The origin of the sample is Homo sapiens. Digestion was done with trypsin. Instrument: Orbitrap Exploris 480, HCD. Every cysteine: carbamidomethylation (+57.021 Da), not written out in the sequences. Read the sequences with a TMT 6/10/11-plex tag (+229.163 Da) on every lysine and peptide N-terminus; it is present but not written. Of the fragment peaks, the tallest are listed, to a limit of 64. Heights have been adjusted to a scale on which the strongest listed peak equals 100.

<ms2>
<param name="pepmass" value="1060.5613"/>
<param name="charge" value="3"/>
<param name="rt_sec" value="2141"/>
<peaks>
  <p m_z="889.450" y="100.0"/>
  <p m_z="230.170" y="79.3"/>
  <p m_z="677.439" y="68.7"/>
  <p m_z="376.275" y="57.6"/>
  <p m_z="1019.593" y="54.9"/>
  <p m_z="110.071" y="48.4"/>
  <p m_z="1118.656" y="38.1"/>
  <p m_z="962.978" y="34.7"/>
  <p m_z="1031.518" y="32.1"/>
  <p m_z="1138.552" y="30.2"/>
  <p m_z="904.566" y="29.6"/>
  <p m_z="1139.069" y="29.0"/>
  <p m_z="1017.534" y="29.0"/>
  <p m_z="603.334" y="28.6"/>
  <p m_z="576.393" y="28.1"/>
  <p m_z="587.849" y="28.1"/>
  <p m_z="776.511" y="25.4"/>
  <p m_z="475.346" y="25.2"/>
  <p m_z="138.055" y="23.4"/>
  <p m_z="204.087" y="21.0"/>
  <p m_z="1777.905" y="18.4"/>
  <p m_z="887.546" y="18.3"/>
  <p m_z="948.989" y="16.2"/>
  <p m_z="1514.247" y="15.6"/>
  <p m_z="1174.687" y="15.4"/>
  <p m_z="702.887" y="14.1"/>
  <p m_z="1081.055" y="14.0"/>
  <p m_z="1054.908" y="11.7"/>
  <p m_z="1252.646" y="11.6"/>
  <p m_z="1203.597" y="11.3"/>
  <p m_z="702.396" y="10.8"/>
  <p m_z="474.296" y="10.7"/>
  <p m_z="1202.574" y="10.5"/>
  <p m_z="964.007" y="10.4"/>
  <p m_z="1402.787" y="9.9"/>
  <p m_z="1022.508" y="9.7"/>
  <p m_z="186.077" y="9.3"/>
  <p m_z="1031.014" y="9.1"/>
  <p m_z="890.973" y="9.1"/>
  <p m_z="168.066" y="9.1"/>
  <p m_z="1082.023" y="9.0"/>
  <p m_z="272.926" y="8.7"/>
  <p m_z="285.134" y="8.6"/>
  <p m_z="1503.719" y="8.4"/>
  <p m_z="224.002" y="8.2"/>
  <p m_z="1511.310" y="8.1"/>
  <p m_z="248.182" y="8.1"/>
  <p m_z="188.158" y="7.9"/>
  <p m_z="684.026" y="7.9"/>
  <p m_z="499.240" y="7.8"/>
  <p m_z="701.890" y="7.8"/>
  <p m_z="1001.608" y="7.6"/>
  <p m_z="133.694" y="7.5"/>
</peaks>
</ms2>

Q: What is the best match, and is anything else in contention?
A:
1. PFEVKDTEEEDFHVDQVTTVK (prob. 99%)

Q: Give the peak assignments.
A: {"110.071": "immonium H", "230.170": "whole tag", "285.134": "internal-FH", "376.275": "y1", "474.296": "b2", "475.346": "y2", "576.393": "y3", "587.849": "b6(2+)", "603.334": "b3", "677.439": "y4", "701.890": "y10(2+)", "702.396": "b4", "702.887": "b8(2+)", "776.511": "y5", "887.546": "y6-NH3", "889.450": "b11(2+)", "904.566": "y6", "962.978": "b12(2+)", "1019.593": "y7", "1022.508": "b13-H2O(2+)", "1031.518": "b13(2+)", "1081.055": "b14(2+)", "1118.656": "y8", "1138.552": "b15(2+)", "1174.687": "b6", "1202.574": "b16(2+)", "1402.787": "y10", "1777.905": "b11"}

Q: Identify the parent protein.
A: Alpha-1-antitrypsin (SERPINA1, P01009), residues 221 to 241.

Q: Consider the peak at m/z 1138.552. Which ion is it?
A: At m/z 1138.552: b15(2+), corresponding to the first 15 residues (PFEVKDTEEEDFHVD), charge 2+.

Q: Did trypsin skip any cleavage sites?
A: 1: after K5.

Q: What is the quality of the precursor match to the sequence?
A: The calculated m/z equals 1060.5620; accordingly, the error equals -0.7 ppm.